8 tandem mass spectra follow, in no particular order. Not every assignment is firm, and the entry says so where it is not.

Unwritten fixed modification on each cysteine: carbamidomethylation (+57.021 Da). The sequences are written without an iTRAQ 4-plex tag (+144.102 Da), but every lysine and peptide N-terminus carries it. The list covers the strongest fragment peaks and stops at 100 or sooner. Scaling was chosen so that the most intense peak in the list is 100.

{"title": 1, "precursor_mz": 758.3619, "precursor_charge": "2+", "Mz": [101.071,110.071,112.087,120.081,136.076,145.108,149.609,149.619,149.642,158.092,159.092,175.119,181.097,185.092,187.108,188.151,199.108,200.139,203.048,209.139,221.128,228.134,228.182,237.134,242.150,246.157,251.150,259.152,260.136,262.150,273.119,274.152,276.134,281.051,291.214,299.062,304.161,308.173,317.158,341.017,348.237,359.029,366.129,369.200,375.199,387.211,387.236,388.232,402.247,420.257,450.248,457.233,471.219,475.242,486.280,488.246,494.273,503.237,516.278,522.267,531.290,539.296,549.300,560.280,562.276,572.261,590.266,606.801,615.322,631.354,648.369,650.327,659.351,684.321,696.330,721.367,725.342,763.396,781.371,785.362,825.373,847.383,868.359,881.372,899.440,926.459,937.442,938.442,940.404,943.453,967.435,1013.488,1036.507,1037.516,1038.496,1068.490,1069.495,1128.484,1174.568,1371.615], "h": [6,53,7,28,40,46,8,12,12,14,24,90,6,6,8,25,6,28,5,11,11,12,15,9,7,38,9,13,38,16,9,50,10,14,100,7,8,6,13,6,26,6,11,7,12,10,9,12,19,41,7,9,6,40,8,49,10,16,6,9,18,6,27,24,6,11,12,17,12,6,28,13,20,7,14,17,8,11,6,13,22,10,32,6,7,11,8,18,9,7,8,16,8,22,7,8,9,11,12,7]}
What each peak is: 291.214 = y1, 145.108 = tag ion, 420.257 = y2, 475.242 = a3, 136.076 = imm. Y, 260.136 = b1, 868.359 = b6, 648.369 = y4, 549.300 = y3, 159.092 = imm. W, 402.247 = y2-H2O, 531.290 = y3-H2O, 1013.488 = y7, 503.237 = b3, 317.158 = b2, 590.266 = b4, 926.459 = y6, 763.396 = y5, 572.261 = b4-H2O, 366.129 = int. SYD, 967.435 = b7, 562.276 = a4
ID: N(deam)GWSYDVEEK
Certainty: near certain, 98%
Precursor error: -2.7 ppm | Bond coverage: 9 of 9 | Observed mass: 1514.709 Da

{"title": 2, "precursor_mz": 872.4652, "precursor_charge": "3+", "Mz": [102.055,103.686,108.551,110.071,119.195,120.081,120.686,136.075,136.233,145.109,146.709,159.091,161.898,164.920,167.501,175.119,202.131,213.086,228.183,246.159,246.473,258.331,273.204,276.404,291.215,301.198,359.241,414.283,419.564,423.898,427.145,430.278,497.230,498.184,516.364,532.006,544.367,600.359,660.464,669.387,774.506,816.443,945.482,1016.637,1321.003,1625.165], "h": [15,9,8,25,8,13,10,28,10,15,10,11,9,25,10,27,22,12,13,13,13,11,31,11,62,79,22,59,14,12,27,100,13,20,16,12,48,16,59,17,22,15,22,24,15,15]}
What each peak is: 301.198 = b2, 291.215 = y1, 660.464 = y3, 414.283 = b3, 273.204 = a2, 136.075 = imm. Y, 1016.637 = y6, 202.131 = b1, 945.482 = b7, 774.506 = y4, 669.387 = b5-H2O, 600.359 = b4, 102.055 = imm. E, 145.109 = tag ion, 816.443 = b6, 159.091 = imm. W
ID: GVIWSEETLM(ox)EYLENPKK via the M+1 peak
Certainty: near certain, 99%
Bond coverage: 10 of 17 | Observed mass: 2614.374 Da (M+1 peak)

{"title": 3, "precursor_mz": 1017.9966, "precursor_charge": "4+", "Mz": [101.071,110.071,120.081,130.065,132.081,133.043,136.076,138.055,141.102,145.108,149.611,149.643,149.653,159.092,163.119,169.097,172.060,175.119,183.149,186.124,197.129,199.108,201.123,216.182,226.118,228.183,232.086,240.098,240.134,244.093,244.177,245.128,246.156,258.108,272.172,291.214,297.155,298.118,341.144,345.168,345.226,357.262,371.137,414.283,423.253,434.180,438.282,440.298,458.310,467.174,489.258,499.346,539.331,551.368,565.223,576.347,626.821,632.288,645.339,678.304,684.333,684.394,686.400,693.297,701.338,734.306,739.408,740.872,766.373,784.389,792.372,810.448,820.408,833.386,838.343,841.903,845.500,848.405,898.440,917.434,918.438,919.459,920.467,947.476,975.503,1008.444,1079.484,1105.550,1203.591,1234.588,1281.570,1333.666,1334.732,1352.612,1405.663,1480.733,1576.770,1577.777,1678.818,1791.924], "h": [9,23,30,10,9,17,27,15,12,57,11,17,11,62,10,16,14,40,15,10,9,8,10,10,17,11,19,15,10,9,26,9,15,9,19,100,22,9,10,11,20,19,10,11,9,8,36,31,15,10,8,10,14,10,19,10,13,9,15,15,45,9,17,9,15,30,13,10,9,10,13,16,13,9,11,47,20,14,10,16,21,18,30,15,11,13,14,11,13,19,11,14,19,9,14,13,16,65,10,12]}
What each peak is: 291.214 = y1, 159.092 = imm. W, 145.108 = tag ion, 841.903 = b12++, 684.333 = b9++, 438.282 = y2, 120.081 = imm. F, 136.076 = imm. Y, 297.155 = int. PAQ, 845.500 = b5, 686.400 = y4, 246.156 = a1, 539.331 = y3, 626.821 = b8++, 1480.733 = b10, 784.389 = b11++, 898.440 = b13++, 740.872 = b10++, 423.253 = b5++, 833.386 = b12-NH3++, 101.071 = imm. Q
ID: EALKDEYDDLSDLTPAQQETLSDWDSQFTFK via the M+1 peak
Certainty: very likely, 85%
Bond coverage: 11 of 30 | Observed mass: 4067.957 Da (M+1 peak)

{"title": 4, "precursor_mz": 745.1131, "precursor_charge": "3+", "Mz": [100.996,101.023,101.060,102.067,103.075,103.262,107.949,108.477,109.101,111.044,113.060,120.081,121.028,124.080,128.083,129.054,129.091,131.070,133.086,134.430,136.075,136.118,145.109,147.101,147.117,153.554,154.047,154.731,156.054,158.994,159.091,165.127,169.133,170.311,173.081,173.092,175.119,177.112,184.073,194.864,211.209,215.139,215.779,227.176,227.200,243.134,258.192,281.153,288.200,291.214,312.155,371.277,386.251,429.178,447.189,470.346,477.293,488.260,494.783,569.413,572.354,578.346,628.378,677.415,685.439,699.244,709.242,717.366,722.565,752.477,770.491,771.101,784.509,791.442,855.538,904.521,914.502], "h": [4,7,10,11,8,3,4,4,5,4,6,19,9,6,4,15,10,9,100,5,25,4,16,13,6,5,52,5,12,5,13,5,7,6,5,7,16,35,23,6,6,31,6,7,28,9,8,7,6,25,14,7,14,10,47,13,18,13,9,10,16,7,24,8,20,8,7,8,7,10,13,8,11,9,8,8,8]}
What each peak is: 291.214 = y1, 120.081 = imm. F, 477.293 = y2, 145.109 = tag ion, 159.091 = imm. W, 470.346 = b3, 770.491 = b6, 752.477 = b6-H2O, 569.413 = b4, 258.192 = b1, 677.415 = y4, 371.277 = b2, 578.346 = y3
ID: IIVVSNPVDILTFVTWK via the M+1 peak
Certainty: near certain, 99%
Bond coverage: 9 of 16 | Observed mass: 2232.317 Da (M+1 peak)

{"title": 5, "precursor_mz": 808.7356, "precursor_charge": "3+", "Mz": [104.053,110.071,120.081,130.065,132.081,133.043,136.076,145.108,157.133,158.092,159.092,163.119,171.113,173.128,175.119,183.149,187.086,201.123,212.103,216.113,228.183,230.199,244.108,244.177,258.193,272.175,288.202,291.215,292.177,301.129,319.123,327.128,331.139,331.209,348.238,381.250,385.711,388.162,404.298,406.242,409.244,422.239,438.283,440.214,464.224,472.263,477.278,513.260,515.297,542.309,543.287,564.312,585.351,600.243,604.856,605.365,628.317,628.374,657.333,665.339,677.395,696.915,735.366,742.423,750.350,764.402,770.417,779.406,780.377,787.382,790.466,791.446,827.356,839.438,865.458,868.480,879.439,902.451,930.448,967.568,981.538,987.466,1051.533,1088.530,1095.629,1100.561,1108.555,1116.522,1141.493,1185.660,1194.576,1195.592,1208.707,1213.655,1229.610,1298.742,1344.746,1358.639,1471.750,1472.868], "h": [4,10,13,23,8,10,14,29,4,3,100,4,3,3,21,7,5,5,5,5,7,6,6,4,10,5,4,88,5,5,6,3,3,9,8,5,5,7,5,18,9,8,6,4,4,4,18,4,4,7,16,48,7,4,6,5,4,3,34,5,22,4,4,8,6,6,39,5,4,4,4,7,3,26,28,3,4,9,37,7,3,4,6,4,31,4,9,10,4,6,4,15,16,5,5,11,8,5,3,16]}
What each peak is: 159.092 = imm. W, 291.215 = y1, 564.312 = y4, 770.417 = b6, 930.448 = b7, 657.333 = b5, 145.108 = tag ion, 865.458 = y7, 677.395 = y5, 406.242 = y2, 477.278 = y3, 543.287 = b4, 1195.592 = y10, 1116.522 = b8, 133.043 = imm. C(cam), 331.209 = b2, 1108.555 = y9, 902.451 = a7, 742.423 = a6, 388.162 = int. NLC, 1051.533 = y8, 244.108 = int. GW, 301.129 = int. GWG, 1229.610 = b9, 216.113 = int. GW-CO, 201.123 = int. IS, 244.177 = b1, 1088.530 = a8, 600.243 = int. PN(deam)NLC, 515.297 = a4, 104.053 = imm. M, 440.214 = int. PN(deam)NL, 327.128 = int. PN(deam)N, 331.139 = int. SGW, 173.128 = int. IS-CO
ID: VSPN(deam)NLCWISGWGMLSADK
Certainty: likely, 80%
Other possibilities: VSPNN(deam)LCWISGWGMLSADK (long shot, 15%)
Too few site-determining ions to place the modification firmly.
Observed mass: 2423.185 Da

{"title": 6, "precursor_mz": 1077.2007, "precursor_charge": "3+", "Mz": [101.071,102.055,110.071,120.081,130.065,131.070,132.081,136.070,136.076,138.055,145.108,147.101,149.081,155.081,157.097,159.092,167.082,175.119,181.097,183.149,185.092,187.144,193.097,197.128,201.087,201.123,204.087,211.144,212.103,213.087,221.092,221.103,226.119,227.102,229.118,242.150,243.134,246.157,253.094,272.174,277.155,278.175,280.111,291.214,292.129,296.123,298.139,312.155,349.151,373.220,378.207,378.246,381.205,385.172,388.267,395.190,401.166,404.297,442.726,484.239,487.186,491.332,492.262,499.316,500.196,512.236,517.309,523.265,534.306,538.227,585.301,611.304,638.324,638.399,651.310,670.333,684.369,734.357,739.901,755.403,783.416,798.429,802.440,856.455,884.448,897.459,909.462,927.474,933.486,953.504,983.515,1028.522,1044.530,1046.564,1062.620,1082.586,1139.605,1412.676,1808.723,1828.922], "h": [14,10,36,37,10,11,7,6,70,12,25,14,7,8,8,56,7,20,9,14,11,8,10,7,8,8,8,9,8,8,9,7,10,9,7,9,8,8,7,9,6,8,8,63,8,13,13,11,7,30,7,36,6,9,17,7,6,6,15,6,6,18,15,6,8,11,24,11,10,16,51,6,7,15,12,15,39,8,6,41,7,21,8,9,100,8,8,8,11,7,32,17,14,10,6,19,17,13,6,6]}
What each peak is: 884.448 = b7, 136.076 = imm. Y, 291.214 = y1, 159.092 = imm. W, 585.301 = b4, 755.403 = b6, 684.369 = b5, 120.081 = imm. F, 378.246 = y2, 983.515 = b8, 373.220 = b2, 145.108 = tag ion, 798.429 = y5, 1082.586 = b9, 491.332 = y3, 1139.605 = b10, 1028.522 = y7, 638.399 = y4, 101.071 = imm. Q, 1412.676 = y11, 312.155 = int. PDV, 512.236 = int. PDVAE, 185.092 = int. SP, 102.055 = imm. E, 193.097 = int. GY-CO, 385.172 = int. PSEA, 856.455 = a7, 221.092 = int. GY, 227.102 = int. EP, 927.474 = y6, 201.087 = int. AE, 157.097 = int. VG, 213.087 = int. PD, 292.129 = int. YQ, 909.462 = y6-H2O, 201.123 = int. LS, 167.082 = int. SP-H2O, 229.118 = int. EV, 349.151 = int. GYQ, 611.304 = int. PDVAEV, 401.166 = int. SPSE
ID: VEPDVAEVVGYQWLSPSEATECFLSK via the M+1 peak
Certainty: very likely, 85%
Other possibilities: VEPDVAEVVGYQ(deam)WLSPSEATECFLSK (long shot, 15%)
Either deamidation, or the instrument picked a heavier isotope.
Bond coverage: 16 of 25 | Observed mass: 3228.580 Da (M+1 peak)

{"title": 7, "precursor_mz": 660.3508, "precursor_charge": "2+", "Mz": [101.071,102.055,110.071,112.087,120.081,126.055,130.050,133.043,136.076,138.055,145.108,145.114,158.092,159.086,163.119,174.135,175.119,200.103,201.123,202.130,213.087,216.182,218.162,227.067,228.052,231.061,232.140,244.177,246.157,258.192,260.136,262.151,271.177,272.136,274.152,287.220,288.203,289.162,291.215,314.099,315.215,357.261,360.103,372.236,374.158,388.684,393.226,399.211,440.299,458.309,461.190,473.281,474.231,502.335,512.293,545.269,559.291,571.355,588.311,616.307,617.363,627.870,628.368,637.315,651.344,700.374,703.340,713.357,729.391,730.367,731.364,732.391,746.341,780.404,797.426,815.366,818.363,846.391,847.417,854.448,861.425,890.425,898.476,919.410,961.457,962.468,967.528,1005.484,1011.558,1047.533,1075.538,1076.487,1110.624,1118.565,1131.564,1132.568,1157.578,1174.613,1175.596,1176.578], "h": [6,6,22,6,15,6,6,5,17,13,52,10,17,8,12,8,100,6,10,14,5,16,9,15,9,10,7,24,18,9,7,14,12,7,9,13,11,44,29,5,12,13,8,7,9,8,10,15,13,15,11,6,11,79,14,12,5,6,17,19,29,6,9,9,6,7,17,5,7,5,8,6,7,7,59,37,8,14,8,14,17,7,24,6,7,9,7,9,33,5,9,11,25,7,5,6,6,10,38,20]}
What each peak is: 175.119 = y1, 502.335 = y4, 145.108 = tag ion, 617.363 = y5, 703.340 = b6, 158.092 = y1-NH3, 588.311 = b5, 202.130 = b1, 287.220 = a2, 315.215 = b2, 271.177 = y2-NH3, 288.203 = y2, 1005.484 = y9, 818.363 = b7, 847.417 = y7, 174.135 = a1, 372.236 = b3, 1118.565 = y10, 473.281 = b4, 112.087 = imm. R-NH3, 732.391 = y6, 919.410 = b8, 651.344 = p-H2O++
ID: GLGTDDN(deam)TLIR
Certainty: near certain, 99%
Precursor error: +1.5 ppm | Bond coverage: 10 of 10 | Observed mass: 1318.687 Da

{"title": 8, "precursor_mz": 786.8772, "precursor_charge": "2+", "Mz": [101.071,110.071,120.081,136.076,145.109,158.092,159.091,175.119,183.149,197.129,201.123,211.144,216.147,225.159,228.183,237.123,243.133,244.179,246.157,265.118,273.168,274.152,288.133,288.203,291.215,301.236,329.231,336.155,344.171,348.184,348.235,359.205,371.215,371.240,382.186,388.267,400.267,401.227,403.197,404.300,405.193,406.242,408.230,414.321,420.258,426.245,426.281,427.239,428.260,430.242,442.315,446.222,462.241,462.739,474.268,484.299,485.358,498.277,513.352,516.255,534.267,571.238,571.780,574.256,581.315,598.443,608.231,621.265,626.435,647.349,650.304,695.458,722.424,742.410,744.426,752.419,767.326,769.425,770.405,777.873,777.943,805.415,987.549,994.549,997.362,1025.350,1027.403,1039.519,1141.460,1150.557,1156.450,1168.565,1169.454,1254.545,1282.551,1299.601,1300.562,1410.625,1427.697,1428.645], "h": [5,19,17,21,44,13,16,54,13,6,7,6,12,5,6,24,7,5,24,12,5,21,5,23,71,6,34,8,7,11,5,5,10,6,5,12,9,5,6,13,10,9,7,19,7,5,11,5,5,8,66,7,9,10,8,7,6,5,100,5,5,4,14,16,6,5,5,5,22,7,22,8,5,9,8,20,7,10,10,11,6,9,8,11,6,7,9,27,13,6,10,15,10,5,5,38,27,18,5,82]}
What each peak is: 291.215 = y1, 145.109 = tag ion, 1299.601 = y9, 1039.519 = y7, 246.157 = a1, 650.304 = y9++, 136.076 = imm. Y, 274.152 = b1, 120.081 = imm. F, 1168.565 = y8, 1141.460 = a8, 404.300 = y2, 777.873 = p-H2O++, 1169.454 = b8, 405.193 = b2, 805.415 = y5, 1150.557 = y8-H2O, 1282.551 = b9, 621.265 = b4, 1254.545 = a9
ID: EMESFYSELK + a sodium ion in place of a proton (+21.982 Da) (site open)
Certainty: very likely, 90%
Observed mass: 1571.740 Da

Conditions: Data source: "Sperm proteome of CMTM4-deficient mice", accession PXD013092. In terms of species, the sample is from Mus musculus. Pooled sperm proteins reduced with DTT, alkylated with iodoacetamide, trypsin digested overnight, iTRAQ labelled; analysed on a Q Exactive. Cleavage enzyme: trypsin. Instrument for these spectra: Q Exactive.